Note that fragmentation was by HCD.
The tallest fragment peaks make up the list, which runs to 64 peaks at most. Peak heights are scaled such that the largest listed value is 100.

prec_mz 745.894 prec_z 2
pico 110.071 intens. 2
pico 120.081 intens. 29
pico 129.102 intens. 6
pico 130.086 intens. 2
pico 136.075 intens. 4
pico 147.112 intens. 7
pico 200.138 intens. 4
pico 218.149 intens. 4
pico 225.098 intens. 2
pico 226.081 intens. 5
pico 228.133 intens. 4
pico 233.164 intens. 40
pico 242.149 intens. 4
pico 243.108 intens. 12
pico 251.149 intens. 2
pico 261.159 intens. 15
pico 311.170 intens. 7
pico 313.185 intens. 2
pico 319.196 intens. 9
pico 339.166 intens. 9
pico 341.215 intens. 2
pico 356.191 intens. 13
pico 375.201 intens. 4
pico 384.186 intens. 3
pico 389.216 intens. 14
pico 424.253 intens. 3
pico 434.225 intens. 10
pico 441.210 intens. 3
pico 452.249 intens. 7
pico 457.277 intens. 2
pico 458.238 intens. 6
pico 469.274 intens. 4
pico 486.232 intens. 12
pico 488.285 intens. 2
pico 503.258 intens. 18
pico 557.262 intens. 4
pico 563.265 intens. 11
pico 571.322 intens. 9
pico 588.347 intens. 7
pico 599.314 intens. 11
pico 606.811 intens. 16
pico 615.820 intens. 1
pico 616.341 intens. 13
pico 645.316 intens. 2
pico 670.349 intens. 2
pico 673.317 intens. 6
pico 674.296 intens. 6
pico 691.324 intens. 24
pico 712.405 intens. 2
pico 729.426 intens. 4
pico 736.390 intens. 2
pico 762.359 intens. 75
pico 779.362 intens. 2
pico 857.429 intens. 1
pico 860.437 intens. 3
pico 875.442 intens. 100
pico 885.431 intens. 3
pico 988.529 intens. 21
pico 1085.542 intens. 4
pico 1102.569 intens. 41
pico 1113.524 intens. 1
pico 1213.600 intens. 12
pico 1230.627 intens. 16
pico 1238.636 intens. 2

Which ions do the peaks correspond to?
120.081: Imm-F, 129.102: y1-H2O, 130.086: y1-NH3, 147.112: y1, 200.138: y2-H2O, 218.149: y2, 228.133: internal NI, 233.164: a2, 242.149: internal LQ, 243.108: internal QN, 261.159: b2, 313.185: internal LAQ, 319.196: y3, 341.215: internal NIL, 356.191: internal LQN, 389.216: b3, 434.225: y4, 469.274: internal LQNI, 486.232: b4-NH3, 503.258: b4, 563.265: y5, 588.347: a5, 599.314: b5-NH3, 606.811: y11-H2O^2, 615.820: y11^2, 616.341: b5, 673.317: y6-H2O, 674.296: y6-NH3, 691.324: y6, 712.405: b6-NH3, 729.426: b6, 762.359: y7, 857.429: y8-H2O, 875.442: y8, 988.529: y9, 1085.542: y10-NH3, 1102.569: y10, 1213.600: y11-NH3, 1230.627: y11

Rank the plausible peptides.
FLQNILAQEDTAK (confidence 0.99)

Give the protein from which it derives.
Outer kinetochore KNL1 complex subunit ZWINT (ZWINT, O95229), residues 62 to 74.